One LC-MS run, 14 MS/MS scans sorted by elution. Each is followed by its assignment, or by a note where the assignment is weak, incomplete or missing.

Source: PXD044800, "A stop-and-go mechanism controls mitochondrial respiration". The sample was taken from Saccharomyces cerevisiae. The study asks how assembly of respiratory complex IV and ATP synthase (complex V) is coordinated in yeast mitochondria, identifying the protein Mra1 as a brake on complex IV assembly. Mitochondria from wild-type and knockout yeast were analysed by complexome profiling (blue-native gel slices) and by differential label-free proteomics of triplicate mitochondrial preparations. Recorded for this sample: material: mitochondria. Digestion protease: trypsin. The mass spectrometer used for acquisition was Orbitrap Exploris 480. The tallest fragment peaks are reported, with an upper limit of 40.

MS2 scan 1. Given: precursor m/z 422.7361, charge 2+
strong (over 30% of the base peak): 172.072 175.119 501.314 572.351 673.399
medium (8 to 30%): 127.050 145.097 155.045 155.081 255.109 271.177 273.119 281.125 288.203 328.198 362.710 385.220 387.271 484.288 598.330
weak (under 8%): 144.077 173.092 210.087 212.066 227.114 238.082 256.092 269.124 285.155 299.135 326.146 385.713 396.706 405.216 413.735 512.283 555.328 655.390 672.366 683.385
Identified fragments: {"501.314": "y4", "572.351": "y5", "673.399": "y6", "175.119": "y1", "172.072": "b2", "288.203": "y2", "255.109": "b3-H2O", "387.271": "y3", "155.045": "b2-NH3", "484.288": "y4-NH3", "145.097": "int TA-CO", "328.198": "y6-H2O++", "271.177": "y2-NH3", "155.081": "int TA-H2O", "273.119": "b3", "385.220": "y7-H2O++", "173.092": "int TA", "385.713": "y7-NH3++", "655.390": "y6-H2O", "144.077": "a2", "256.092": "b3-NH3", "413.735": "precursor-H2O++", "555.328": "y5-NH3", "285.155": "int ANV", "326.146": "b4-H2O"}
Likeliest peptide: GNTANVLR
P(correct): 0.50
Lower-ranked matches: GNTANVIR, probability 0.50
Measured neutral mass: 843.458 Da

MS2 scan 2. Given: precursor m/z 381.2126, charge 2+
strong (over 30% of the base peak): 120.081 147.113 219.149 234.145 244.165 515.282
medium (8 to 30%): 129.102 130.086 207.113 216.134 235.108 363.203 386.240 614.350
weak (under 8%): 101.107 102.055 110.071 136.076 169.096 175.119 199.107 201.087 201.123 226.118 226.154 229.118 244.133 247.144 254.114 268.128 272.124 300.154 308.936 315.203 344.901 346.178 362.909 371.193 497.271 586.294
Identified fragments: {"120.081": "imm(F)", "244.165": "y2", "147.113": "y1", "219.149": "a2", "515.282": "y5", "129.102": "y1-H2O", "614.350": "y6", "130.086": "y1-NH3", "386.240": "y4", "226.154": "y2-H2O", "497.271": "y5-H2O", "315.203": "y3", "247.144": "b2", "300.154": "int VEA", "201.087": "int EA", "101.107": "imm(K)", "229.118": "int VE", "272.124": "int EAA", "371.193": "int VEAA", "201.123": "int VE-CO", "102.055": "imm(E)", "169.096": "int AP", "254.114": "int EAA-H2O"}
Likeliest peptide: FVEAAPK
P(correct): 0.99
Lower-ranked matches: none in contention
Error: -1.7 ppm; From protein: Large ribosomal subunit protein bL12m (MNP1, P53163); Protein positions: 160-166; Measured neutral mass: 760.411 Da

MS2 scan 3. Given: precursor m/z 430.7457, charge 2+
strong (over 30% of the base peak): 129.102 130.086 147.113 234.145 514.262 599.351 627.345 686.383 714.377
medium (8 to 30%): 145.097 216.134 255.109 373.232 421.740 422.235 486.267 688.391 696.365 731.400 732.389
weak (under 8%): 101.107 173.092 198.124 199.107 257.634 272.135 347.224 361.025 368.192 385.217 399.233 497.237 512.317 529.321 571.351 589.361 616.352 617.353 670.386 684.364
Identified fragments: {"514.262": "b4", "129.102": "y1-H2O", "627.345": "b5", "147.113": "y1", "714.377": "b6", "130.086": "y1-NH3", "599.351": "a5", "234.145": "y2", "686.383": "a6", "373.232": "y6++", "696.365": "b6-H2O", "216.134": "y2-H2O", "421.740": "precursor-H2O++", "486.267": "a4", "255.109": "b2-NH3", "422.235": "precursor-NH3++", "272.135": "b2", "347.224": "y3", "385.217": "b3", "589.361": "y5", "497.237": "b4-NH3", "399.233": "int RLE", "101.107": "imm(K)", "368.192": "b3-NH3", "257.634": "b4++", "512.317": "int RLEL"}
Likeliest peptide: DRLELSK
P(correct): 0.99
Lower-ranked matches: none in contention
Error: +0.6 ppm; From protein: PUP1 protein homolog (YIL077C, P40508); Protein positions: 50-56; Measured neutral mass: 859.477 Da

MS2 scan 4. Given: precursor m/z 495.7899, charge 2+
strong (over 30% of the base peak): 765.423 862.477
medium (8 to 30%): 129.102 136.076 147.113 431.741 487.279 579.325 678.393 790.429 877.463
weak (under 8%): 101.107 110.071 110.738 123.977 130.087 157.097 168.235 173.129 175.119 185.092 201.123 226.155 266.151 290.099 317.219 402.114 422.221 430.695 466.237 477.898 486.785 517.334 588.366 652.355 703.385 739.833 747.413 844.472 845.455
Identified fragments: {"862.477": "y7", "765.423": "y6", "431.741": "y7++", "678.393": "y5", "579.325": "y4", "487.279": "precursor-NH3++", "136.076": "imm(Y)", "175.119": "y1", "486.785": "precursor-H2O++", "226.155": "b2", "747.413": "y6-H2O", "185.092": "int PS", "157.097": "int PS-CO", "101.107": "a1", "845.455": "y7-NH3", "844.472": "y7-H2O", "466.237": "y3"}
Likeliest peptide: KPSVLQYR
P(correct): 0.99
Lower-ranked matches: none in contention
Error: -0.6 ppm; From protein: Protein PET54 (PET54, P10834); Protein positions: 50-57; Measured neutral mass: 989.565 Da

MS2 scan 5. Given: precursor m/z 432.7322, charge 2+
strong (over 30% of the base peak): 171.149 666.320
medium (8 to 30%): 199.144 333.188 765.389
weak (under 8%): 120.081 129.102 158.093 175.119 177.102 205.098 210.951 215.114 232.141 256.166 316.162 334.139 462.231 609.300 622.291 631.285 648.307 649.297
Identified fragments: {"666.320": "y6", "171.149": "a2", "765.389": "y7", "199.144": "b2", "333.188": "y3", "462.231": "y4", "609.300": "y5", "175.119": "y1", "177.102": "int GF-CO", "120.081": "imm(F)", "316.162": "y3-NH3", "205.098": "int GF", "649.297": "y6-NH3", "256.166": "b3", "158.093": "y1-NH3", "334.139": "int GFE", "232.141": "y2", "648.307": "y6-H2O", "215.114": "y2-NH3"}
Likeliest peptide: VVGFETGR
P(correct): 0.99
Lower-ranked matches: none in contention
Error: -0.3 ppm; From protein: Mitochondrial escape protein 2 (YME2, P32843); Protein positions: 793-800; Measured neutral mass: 863.450 Da

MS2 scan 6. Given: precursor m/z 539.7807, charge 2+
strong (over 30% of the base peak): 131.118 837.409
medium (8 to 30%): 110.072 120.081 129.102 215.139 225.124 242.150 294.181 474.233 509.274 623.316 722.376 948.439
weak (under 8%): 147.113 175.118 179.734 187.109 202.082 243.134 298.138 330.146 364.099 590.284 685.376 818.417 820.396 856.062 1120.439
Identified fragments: {"837.409": "y7", "129.102": "y1-H2O", "948.439": "y8-NH3", "623.316": "y5", "474.233": "y8-H2O++", "722.376": "y6", "225.124": "b2-NH3", "509.274": "y4", "242.150": "b2", "294.181": "y2", "120.081": "imm(F)", "202.082": "int NS", "147.113": "y1"}
Likeliest peptide: LQDVNSQFK
P(correct): 0.99
Lower-ranked matches: none in contention
Error: +1.3 ppm; From protein: Mitochondrial 2-oxodicarboxylate carrier 1 (ODC1, Q03028); Protein positions: 150-158; Measured neutral mass: 1077.547 Da

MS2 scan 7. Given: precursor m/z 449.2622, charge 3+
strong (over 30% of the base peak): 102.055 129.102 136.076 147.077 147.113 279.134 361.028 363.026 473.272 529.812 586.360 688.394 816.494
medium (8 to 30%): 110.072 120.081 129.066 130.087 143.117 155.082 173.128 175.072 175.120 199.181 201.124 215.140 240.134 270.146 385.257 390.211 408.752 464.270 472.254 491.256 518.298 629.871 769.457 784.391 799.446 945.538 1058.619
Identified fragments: {"129.102": "y1-H2O", "529.812": "y10++", "688.394": "y7", "147.077": "a2", "102.055": "imm(E)", "586.360": "y11++", "147.113": "y1", "473.272": "y9++", "816.494": "y8", "464.270": "y9-H2O++", "945.538": "y9", "175.072": "b2", "129.066": "int GA", "518.298": "y5", "130.087": "y1-NH3", "472.254": "b9++", "173.128": "int SL-CO", "408.752": "y8++", "270.146": "b3-H2O", "385.257": "y4-H2O", "201.124": "int SL", "629.871": "y12++", "1058.619": "y10"}
Likeliest peptide: SSLLEKGLDGAKK
P(correct): 0.99
Lower-ranked matches: none in contention
Error: +2.6 ppm; From protein: Dermcidin (DCD, P81605); Protein positions: 63-75; Measured neutral mass: 1344.765 Da

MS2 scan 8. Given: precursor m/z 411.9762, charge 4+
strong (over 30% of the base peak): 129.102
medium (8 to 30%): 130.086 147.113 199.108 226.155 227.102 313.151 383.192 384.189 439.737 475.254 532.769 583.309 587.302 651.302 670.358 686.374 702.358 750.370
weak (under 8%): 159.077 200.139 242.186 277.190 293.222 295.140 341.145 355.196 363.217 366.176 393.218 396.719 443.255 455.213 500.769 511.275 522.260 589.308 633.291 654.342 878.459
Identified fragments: {"129.102": "y1-H2O", "750.370": "y6", "651.302": "y5", "686.374": "y6-CH4SO", "702.358": "y12++", "475.254": "y8++", "532.769": "y9++", "147.113": "y1", "439.737": "y7++", "587.302": "y5-CH4SO", "670.358": "y12-CH4SO++", "130.086": "y1-NH3", "654.342": "int PEIDAK", "500.769": "y9-CH4SO++", "455.213": "int PEID", "522.260": "y4", "511.275": "y13+++", "443.255": "y8-CH4SO++", "242.186": "b2", "589.308": "y10++", "633.291": "y5-H2O", "878.459": "y7", "355.196": "int KPE", "393.218": "y3"}
Likeliest peptide: IKPEIDAKVEEM[Oxidation]VK
P(correct): 0.99
Lower-ranked matches: none in contention
Error: -2.9 ppm; From protein: ATP synthase subunit d, mitochondrial (ATP7, P30902); Protein positions: 142-155; Measured neutral mass: 1643.876 Da

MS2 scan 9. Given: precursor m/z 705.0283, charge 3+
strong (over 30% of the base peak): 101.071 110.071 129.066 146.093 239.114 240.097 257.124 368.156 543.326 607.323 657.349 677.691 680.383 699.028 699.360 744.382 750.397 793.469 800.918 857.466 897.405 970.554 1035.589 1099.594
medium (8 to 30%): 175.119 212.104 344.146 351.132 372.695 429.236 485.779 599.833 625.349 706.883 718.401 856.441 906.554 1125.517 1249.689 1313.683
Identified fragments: {"744.382": "y6", "240.097": "b2-NH3", "680.383": "y6-CH4SO", "699.360": "precursor-NH3+++", "101.071": "a1", "857.466": "y7", "368.156": "b3-NH3", "257.124": "b2", "607.323": "y5", "239.114": "b2-H2O", "699.028": "precursor-H2O+++", "543.326": "y5-CH4SO", "750.397": "y13++", "657.349": "y11++", "793.469": "y7-CH4SO", "970.554": "y8", "1099.594": "y9", "800.918": "y14++", "897.405": "b8-H2O", "1035.589": "y9-CH4SO", "110.071": "imm(H)", "372.695": "y6++", "1125.517": "b10-H2O", "625.349": "y11-CH4SO++", "906.554": "y8-CH4SO", "1313.683": "y11", "599.833": "y10++", "175.119": "y1", "1249.689": "y11-CH4SO", "429.236": "y7++", "718.401": "y13-CH4SO++", "706.883": "y12++", "344.146": "int DVE", "856.441": "y15-NH3++", "485.779": "y8++"}
Likeliest peptide: QQQQTSVDVELLHTM[Oxidation]LAR
P(correct): 0.99
Lower-ranked matches: none in contention
Error: -0.1 ppm; From protein: Protein PET122, mitochondrial (PET122, P10355); Protein positions: 35-52; Measured neutral mass: 2112.063 Da

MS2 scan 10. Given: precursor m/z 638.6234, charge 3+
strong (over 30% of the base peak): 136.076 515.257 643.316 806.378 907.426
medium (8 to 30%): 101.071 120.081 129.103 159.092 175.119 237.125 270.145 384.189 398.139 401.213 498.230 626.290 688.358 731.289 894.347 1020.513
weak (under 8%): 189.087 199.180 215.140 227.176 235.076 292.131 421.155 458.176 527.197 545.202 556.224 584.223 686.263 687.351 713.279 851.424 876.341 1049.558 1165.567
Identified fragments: {"136.076": "imm(Y)", "907.426": "y7", "806.378": "y6", "643.316": "y5", "515.257": "y4", "401.213": "y3", "175.119": "y1", "120.081": "imm(F)", "626.290": "y5-NH3", "894.347": "b6", "731.289": "b5", "159.092": "imm(W)", "384.189": "y3-NH3", "1020.513": "y8", "101.071": "imm(Q)", "398.139": "int SM[Oxidation]Y", "498.230": "y4-NH3", "584.223": "b4", "458.176": "int M[Oxidation]YF", "421.155": "b3", "713.279": "b5-H2O", "876.341": "b6-H2O", "235.076": "int SM[Oxidation]", "545.202": "int SM[Oxidation]YF", "556.224": "a4", "1165.567": "y9-H2O", "215.140": "int IT", "292.131": "int YQ"}
Likeliest peptide: WSM[Oxidation]YFYITYQNPER
P(correct): 0.99
Lower-ranked matches: none in contention
Error: +1.5 ppm; From protein: PUP1 protein homolog (YIL077C, P40508); Protein positions: 177-190; Measured neutral mass: 1912.848 Da

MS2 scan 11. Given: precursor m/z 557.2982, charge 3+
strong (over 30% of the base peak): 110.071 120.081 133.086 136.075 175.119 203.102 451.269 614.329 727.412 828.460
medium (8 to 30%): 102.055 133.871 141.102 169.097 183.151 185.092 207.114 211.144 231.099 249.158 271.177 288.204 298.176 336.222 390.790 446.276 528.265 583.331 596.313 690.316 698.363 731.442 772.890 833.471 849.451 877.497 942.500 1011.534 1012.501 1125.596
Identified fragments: {"614.329": "y4", "727.412": "y5", "136.075": "imm(Y)", "203.102": "a2", "175.119": "y1", "451.269": "y3", "828.460": "y6", "231.099": "b2", "1011.534": "y8-H2O", "211.144": "int PI", "1012.501": "y8-NH3", "185.092": "int SP", "298.176": "int SPI", "528.265": "b5", "183.151": "int PI-CO", "102.055": "imm(E)", "1125.596": "y9-NH3", "271.177": "y2-NH3", "942.500": "y7", "288.204": "y2"}
Likeliest peptide: TESPIISNTLYYIR
P(correct): 0.99
Lower-ranked matches: none in contention
Error: +0.3 ppm; From protein: Cytochrome c oxidase assembly factor 1 (COA1, P40452); Protein positions: 97-110; Measured neutral mass: 1668.873 Da

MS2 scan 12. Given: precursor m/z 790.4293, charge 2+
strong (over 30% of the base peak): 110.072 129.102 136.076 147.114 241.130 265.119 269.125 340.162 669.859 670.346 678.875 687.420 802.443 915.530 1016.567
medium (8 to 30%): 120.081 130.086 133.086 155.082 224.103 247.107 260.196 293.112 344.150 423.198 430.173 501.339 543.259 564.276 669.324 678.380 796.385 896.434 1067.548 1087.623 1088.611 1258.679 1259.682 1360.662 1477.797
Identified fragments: {"269.125": "int PGN", "147.114": "y1", "340.162": "int PGNA", "129.102": "y1-H2O", "1016.567": "y8", "915.530": "y7", "802.443": "y6", "669.859": "y12-NH3++", "687.420": "y5", "130.086": "y1-NH3", "564.276": "b6", "543.259": "int LDWQ", "1259.682": "y11 13C", "1087.623": "y9", "430.173": "int DWQ", "1258.679": "y11", "260.196": "y2", "501.339": "y4", "678.380": "y12++"}
Likeliest peptide: [Gln->pyro-Glu]-QLPGNATLDWQLIK
P(correct): 0.99
Lower-ranked matches: none in contention
Error: +2.2 ppm; From protein: Inner membrane mitoribosome receptor MBA1, mitochondrial (MBA1, P38300); Protein positions: 156-169; Measured neutral mass: 1578.844 Da

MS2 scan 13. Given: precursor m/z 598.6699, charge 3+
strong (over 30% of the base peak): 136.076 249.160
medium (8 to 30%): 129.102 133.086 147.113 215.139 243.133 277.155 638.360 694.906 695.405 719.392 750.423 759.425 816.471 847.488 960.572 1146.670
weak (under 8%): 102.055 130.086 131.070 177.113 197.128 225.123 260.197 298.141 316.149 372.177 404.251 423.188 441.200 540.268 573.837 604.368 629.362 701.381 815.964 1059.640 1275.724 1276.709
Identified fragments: {"136.076": "imm(Y)", "249.160": "a2", "215.139": "int LE-CO", "960.572": "y9", "759.425": "y14++", "847.488": "y8", "243.133": "int LE", "719.392": "y7", "638.360": "y12++", "1146.670": "y11", "277.155": "b2", "695.405": "y13++ 13C", "750.423": "y14-H2O++", "129.102": "y1-H2O", "147.113": "y1", "694.906": "y13++", "816.471": "y15++ 13C", "573.837": "y11++", "815.964": "y15++", "1275.724": "y12", "604.368": "y6", "1059.640": "y10", "629.362": "y12-H2O++", "404.251": "y4", "102.055": "imm(E)", "298.141": "int ESV-H2O", "130.086": "y1-NH3", "225.123": "int LE-H2O", "260.197": "y2", "701.381": "y7-H2O", "316.149": "int ESV", "372.177": "int EIE"}
Likeliest peptide: YLEIESVIKDSIGSLK
P(correct): 0.99
Lower-ranked matches: none in contention
Error: +3.1 ppm; From protein: Mitochondrial metal transporter 2 (MMT2, Q08970); Protein positions: 362-377; Measured neutral mass: 1792.988 Da

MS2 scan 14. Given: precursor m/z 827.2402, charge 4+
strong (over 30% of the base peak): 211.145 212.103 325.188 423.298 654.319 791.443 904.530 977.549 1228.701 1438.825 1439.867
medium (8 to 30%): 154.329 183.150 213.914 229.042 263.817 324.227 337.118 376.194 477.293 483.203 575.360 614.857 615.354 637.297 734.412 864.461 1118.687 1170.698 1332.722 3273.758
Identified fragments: {"791.443": "y7", "1228.701": "y11", "654.319": "b6", "212.103": "b2", "211.145": "int IP", "904.530": "y8", "977.549": "b9", "1438.825": "y13", "423.298": "int PLLV", "325.188": "int NIP", "734.412": "y6", "615.354": "y11++ 13C", "324.227": "int IPL", "183.150": "int IP-CO", "864.461": "b8", "637.297": "b6-NH3", "1332.722": "b12", "614.857": "y11++"}
Likeliest peptide: NPNTNIPLLINQPLLVIPIPNLIGFTTIPR
P(correct): 0.90
Lower-ranked matches: none in contention
Error: +1.3 ppm; From protein: Mitochondrial import inner membrane translocase subunit TIM54 (TIM54, P47045); Protein positions: 358-387; Measured neutral mass: 3304.932 Da